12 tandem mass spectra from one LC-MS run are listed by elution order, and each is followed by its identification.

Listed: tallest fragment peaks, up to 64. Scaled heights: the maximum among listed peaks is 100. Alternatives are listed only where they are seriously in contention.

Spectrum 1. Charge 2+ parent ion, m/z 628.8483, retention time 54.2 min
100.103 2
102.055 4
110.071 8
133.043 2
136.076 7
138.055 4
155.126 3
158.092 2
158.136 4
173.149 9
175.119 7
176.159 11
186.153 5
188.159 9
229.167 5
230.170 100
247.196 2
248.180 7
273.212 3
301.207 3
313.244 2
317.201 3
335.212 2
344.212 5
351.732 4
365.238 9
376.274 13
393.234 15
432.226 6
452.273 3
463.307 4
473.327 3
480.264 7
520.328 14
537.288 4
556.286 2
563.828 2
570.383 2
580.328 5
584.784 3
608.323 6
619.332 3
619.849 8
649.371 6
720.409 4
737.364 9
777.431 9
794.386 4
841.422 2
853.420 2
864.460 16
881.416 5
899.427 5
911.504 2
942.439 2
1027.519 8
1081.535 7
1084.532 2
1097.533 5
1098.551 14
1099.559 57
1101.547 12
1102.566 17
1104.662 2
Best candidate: [+229.1629]-YSGAEGSK[+229.1629] (confidence 99%)
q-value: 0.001 | Taxon: Equus caballus | Measured neutral mass: 1255.682 Da
Peaks accounted for:
E immonium	102.06
Y immonium	136.08
tag ion	230.17
a1	365.24
y1	376.27
b1	393.23
a2	452.27
y2	463.31
b2	480.26
y3	520.33
b3	537.29
a4	580.33
b4	608.32
y4	649.37
y5	720.41
b5	737.36
y6	777.43
b6	794.39
a7	853.42
y7	864.46
b7	881.42

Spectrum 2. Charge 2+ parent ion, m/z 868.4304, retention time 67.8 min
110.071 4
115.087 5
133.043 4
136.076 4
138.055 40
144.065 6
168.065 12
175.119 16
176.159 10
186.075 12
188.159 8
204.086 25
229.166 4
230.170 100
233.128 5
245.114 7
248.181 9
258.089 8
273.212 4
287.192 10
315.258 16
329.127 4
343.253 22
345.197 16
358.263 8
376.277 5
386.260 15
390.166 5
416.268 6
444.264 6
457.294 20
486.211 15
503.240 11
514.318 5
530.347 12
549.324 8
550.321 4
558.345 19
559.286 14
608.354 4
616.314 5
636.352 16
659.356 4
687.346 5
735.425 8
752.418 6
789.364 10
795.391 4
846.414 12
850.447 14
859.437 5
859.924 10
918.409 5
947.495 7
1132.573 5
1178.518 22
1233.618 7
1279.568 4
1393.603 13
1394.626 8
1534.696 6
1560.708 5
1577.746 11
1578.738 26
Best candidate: [+229.1629]-INTPYEQGTPC[+57.0215]AR (confidence 90%)
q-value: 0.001 | Measured neutral mass: 1734.846 Da
Peaks accounted for:
C(cam) immonium	133.04
Y immonium	136.08
y1	175.12
tag ion	230.17
a1	315.26
PC[+57.0215]A internal	329.13
b1	343.25
PYE internal	390.17
b2	457.29
y4-NH3	486.21
y4	503.24
a3	530.35
b3	558.35
y7	789.36
prec-H2O 2+	859.44
prec-NH3 2+	859.92
y8	918.41
b6	947.50
b8	1132.57
y10	1178.52
b9	1233.62
y11	1279.57
y12	1393.60

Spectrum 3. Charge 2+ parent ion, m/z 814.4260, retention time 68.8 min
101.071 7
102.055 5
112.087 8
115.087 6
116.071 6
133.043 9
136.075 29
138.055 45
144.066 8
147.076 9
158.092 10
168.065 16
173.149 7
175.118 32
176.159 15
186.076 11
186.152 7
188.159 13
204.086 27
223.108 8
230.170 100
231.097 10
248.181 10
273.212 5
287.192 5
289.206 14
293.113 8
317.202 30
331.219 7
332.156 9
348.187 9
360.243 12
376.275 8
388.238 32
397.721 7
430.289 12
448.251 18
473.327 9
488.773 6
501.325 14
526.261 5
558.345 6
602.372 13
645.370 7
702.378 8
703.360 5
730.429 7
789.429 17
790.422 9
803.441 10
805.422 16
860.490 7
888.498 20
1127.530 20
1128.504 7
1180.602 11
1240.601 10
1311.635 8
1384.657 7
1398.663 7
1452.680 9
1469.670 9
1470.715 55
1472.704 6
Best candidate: [+229.1629]-SAIGSSGVYEVSSR (confidence 99%)
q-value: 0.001 | Taxon: Equus caballus | Measured neutral mass: 1626.837 Da
Peaks accounted for:
E immonium	102.06
R-NH3 immonium	112.09
Y immonium	136.08
y1-NH3	158.09
y1	175.12
tag ion	230.17
a1	289.21
b1	317.20
y3-NH3	332.16
a2	360.24
b2	388.24
y4	448.25
a3	473.33
b3	501.33
b4	558.35
b5	645.37
b7	789.43
prec-H2O 2+	805.42
b8	888.50
y11	1127.53
b10	1180.60

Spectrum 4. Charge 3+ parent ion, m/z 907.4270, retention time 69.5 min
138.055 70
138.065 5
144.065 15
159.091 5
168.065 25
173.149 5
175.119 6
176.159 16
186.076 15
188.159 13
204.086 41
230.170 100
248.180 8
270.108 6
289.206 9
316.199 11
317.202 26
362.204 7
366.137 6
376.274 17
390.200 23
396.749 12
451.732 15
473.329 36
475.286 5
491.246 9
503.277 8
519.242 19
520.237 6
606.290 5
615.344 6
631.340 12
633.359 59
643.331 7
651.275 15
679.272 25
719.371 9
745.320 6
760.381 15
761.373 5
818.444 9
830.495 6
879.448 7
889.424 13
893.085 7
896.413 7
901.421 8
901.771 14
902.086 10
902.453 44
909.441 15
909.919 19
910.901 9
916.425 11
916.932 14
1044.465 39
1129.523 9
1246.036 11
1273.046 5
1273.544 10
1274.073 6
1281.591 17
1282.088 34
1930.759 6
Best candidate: [+229.1629]-SWQEETRPGC[+57.0215]GATEPGDC[+57.0215]PK[+229.1629] (confidence 90%)
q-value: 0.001 | Taxon: Equus caballus | Measured neutral mass: 2719.259 Da
Peaks accounted for:
W immonium	159.09
tag ion	230.17
PGD internal	270.11
a1	289.21
b1	317.20
y1	376.27
y6 2+	451.73
y2	473.33
a2	475.29
b2	503.28
y3-H2O	615.34
b3	631.34
y3	633.36
b4	760.38
b5	889.42
prec-H2O 3+	901.42
y6	902.45
b14 2+	909.92
y15 2+	916.43
y15 2+ isotope	916.93
b17 2+	1044.47

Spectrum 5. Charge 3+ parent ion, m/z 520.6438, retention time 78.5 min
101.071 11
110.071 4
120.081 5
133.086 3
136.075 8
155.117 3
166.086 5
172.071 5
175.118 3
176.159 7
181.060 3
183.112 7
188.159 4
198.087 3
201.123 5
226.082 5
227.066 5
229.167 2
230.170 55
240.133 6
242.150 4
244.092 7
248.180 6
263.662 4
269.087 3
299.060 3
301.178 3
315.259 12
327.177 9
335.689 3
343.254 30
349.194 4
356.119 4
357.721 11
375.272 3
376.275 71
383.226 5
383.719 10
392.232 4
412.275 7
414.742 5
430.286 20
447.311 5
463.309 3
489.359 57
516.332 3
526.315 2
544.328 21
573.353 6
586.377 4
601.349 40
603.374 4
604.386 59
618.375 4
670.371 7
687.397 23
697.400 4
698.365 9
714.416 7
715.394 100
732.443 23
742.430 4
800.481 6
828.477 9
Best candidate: [+229.1629]-ISNGNIQDLK[+229.1629] (confidence 99%)
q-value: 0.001 | Measured neutral mass: 1558.910 Da
Peaks accounted for:
Q immonium	101.07
NG internal	172.07
tag ion	230.17
IQ internal	242.15
QD internal	244.09
a1	315.26
b1	343.25
y4-H2O 2+	357.72
y1	376.28
b2-H2O	412.28
b2	430.29
y2	489.36
a3	516.33
b3-H2O	526.32
b3	544.33
a4	573.35
y3-H2O	586.38
b4	601.35
y3	604.39
a5	687.40
b5-NH3	698.37
b5	715.39
y4	732.44
a6	800.48
b6	828.48

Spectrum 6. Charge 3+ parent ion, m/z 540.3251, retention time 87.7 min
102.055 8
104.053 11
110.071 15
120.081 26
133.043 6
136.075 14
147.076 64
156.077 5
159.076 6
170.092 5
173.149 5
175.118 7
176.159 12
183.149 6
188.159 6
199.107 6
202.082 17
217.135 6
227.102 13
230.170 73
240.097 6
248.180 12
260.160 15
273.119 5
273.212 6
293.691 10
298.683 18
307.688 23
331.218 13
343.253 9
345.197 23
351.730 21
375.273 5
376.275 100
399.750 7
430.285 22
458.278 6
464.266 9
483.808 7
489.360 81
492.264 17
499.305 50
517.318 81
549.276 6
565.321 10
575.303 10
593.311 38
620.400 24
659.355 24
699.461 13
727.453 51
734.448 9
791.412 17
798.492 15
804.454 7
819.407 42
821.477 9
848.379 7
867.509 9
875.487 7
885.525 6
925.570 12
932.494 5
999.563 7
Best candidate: [+229.1629]-TVSPLASNMLK[+229.1629] (confidence 99%)
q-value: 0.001 | Measured neutral mass: 1617.953 Da
Peaks accounted for:
M immonium	104.05
AS internal	159.08
SN internal	202.08
tag ion	230.17
ASN internal	273.12
b1	331.22
y1	376.28
b2	430.29
y2	489.36
b3-H2O	499.31
b3	517.32
y3	620.40
a5	699.46
b5	727.45
y4	734.45
b6	798.49
y5-NH3	804.45
y5	821.48
b7-H2O	867.51
y6-NH3	875.49
b7	885.53
b8	999.56

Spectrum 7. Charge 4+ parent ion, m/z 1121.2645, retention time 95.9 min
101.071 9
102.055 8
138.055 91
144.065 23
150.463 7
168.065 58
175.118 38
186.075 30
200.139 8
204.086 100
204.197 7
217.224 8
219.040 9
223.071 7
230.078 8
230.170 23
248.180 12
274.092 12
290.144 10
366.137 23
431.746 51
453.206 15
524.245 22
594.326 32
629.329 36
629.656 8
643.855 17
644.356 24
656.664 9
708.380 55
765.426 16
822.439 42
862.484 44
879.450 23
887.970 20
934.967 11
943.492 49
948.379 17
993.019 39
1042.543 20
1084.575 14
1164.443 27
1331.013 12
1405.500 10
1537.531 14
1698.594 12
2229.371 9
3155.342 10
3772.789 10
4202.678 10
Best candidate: [+229.1629]-K[+229.1629]C[+57.0215]DPVEVELDNQVVTASQSNIC[+57.0215]DEESETC[+57.0215]YAYDR (confidence 90%)
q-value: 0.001 | Measured neutral mass: 4481.029 Da
Peaks accounted for:
Q immonium	101.07
E immonium	102.06
y1	175.12
DN internal	230.08
tag ion	230.17
y2	290.14
b3 2+	431.75
y3	453.21
y4	524.25
b6 2+	594.33
b7 2+	643.86
b7 2+ isotope	644.36
b8 2+	708.38
b10 2+	822.44
b3	862.48
b11 2+	879.45
b12-NH3 2+	934.97
b12 2+	943.49
y7	948.38
b13 2+	993.02
b14 2+	1042.54
b15-NH3 2+	1084.58
y9	1164.44
y11-NH3	1405.50

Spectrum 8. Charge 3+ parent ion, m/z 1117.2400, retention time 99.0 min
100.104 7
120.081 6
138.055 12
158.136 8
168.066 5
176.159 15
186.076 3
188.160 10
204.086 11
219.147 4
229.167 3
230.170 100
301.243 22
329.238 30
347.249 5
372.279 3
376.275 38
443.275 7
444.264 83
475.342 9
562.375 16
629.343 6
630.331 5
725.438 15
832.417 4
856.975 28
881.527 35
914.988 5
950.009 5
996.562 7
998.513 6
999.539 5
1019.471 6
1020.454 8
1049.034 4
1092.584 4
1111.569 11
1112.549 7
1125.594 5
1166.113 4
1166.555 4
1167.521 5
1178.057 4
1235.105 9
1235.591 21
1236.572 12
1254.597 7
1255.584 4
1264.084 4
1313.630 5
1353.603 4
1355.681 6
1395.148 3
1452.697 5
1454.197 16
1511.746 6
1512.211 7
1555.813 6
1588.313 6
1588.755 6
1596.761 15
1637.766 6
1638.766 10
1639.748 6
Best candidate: [+229.1629]-VNGEC[+57.0215]TEFSVVADK[+229.1629]TEEDGVYSVK[+229.1629] (confidence 99%)
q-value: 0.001 | Measured neutral mass: 3348.698 Da
Peaks accounted for:
F immonium	120.08
tag ion	230.17
a1	301.24
b1	329.24
y1	376.28
b2	443.28
y2	475.34
y3	562.38
b4	629.34
y4	725.44
y11 2+	856.98
y6	881.53
y13 2+	950.01
y7	996.56
y14 2+	999.54
b7	1019.47
y16 2+	1092.58
prec-NH3 3+	1111.57
y8	1125.59
y17 2+	1166.11
b18 2+	1235.11
b19-H2O 2+	1254.60
y10	1355.68
b13	1637.77
b13 isotope	1638.77

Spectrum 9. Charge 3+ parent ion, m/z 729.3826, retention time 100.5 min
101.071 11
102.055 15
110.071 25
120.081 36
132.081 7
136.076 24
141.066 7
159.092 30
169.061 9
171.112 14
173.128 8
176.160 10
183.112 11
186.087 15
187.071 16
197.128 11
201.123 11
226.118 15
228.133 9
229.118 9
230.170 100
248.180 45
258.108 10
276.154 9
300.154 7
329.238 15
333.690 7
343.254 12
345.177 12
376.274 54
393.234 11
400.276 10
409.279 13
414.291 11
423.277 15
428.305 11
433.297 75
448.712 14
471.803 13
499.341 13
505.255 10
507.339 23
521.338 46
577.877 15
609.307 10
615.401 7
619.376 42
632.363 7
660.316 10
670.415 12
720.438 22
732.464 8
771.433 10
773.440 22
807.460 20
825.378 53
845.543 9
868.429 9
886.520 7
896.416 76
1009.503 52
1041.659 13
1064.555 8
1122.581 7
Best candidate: [+229.1629]-YSETDAIIGEASTWGK[+229.1629] (confidence 99%)
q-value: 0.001 | Taxon: Equus caballus | Measured neutral mass: 2185.126 Da
Peaks accounted for:
E immonium	102.06
Y immonium	136.08
W immonium	159.09
tag ion	230.17
GEA internal	258.11
DAI internal	300.15
y1	376.27
b1	393.23
y2	433.30
b3	609.31
y3	619.38
y5	807.46
b5	825.38
a6	868.43
b6	896.42
b7	1009.50
y8	1064.56
b8	1122.58

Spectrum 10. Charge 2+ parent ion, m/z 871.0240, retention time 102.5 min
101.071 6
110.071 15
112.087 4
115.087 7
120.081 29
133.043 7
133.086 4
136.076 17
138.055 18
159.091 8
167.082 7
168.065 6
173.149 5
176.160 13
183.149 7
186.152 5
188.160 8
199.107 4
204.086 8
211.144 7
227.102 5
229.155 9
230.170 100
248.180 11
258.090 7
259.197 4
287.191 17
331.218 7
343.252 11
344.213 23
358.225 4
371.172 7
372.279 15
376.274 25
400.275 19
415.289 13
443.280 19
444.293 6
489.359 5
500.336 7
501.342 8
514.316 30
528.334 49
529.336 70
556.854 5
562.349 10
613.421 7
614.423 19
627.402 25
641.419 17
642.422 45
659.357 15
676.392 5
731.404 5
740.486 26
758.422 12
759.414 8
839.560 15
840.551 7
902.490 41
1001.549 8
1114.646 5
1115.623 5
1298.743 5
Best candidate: [+229.1629]-NVAILVPENWK[+229.1629] (confidence 99%)
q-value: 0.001 | Measured neutral mass: 1740.033 Da
Peaks accounted for:
W immonium	159.09
tag ion	230.17
b1	344.21
y1	376.27
a2	415.29
b2	443.28
b3	514.32
y2	562.35
b4	627.40
y3	676.39
b5	740.49
b6	839.56
y5	902.49
y6	1001.55
y7	1114.65
y9	1298.74

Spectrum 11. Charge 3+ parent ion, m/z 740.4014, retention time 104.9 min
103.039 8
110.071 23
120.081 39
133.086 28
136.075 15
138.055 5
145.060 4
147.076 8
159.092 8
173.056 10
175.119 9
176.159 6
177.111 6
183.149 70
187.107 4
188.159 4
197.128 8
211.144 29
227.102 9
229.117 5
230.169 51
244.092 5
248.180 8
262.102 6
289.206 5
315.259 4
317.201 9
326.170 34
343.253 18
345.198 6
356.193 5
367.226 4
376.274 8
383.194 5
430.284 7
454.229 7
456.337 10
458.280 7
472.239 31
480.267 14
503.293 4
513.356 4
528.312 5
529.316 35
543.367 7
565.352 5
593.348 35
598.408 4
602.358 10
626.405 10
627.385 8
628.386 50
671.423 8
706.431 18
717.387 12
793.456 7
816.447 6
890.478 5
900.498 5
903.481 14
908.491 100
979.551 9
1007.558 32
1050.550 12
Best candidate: [+229.1629]-ILSQNNNGVFSVDVTNLR (confidence 99%)
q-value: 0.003 | Taxon: Equus caballus | Measured neutral mass: 2218.182 Da
Peaks accounted for:
F immonium	120.08
y1	175.12
tag ion	230.17
a1	315.26
b1	343.25
b2	456.34
y4	503.29
b3	543.37
y5	602.36
b4	671.42
y6	717.39
y7	816.45
y8	903.48
y9	1050.55

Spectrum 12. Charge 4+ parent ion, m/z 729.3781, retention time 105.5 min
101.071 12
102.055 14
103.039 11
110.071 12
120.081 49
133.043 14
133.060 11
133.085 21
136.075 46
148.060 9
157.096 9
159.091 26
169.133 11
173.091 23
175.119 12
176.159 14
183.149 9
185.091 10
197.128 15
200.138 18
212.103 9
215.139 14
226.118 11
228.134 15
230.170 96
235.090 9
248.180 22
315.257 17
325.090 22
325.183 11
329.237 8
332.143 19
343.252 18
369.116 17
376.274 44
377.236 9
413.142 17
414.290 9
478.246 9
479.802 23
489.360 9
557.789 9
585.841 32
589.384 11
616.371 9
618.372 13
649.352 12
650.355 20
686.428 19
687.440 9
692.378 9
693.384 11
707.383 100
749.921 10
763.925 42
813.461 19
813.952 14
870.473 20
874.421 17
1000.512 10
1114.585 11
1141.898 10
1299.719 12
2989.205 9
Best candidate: [+229.1629]-EK[+229.1629]EIPDENIVNIINIDDC[+57.0215]PSE (confidence 90%)
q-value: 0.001 | Taxon: Equus caballus | Measured neutral mass: 2913.483 Da
Peaks accounted for:
E immonium	102.06
C(cam) immonium	133.04
y1	148.06
tag ion	230.17
y2	235.09
y3	332.14
b4 2+	479.80
b6 2+	585.84
b7 2+	650.36
b8 2+	707.38
b9 2+	763.93
b10 2+	813.46
b11 2+	870.47
b7	1299.72

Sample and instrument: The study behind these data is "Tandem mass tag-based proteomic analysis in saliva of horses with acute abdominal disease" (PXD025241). The analysed material came from Equus caballus. Conditions of this sample: material: saliva; mixed conditions: acute abdominal disease and healthy horses with pooled internal standard. Digested with trypsin. The mass spectrometer was Q Exactive Plus.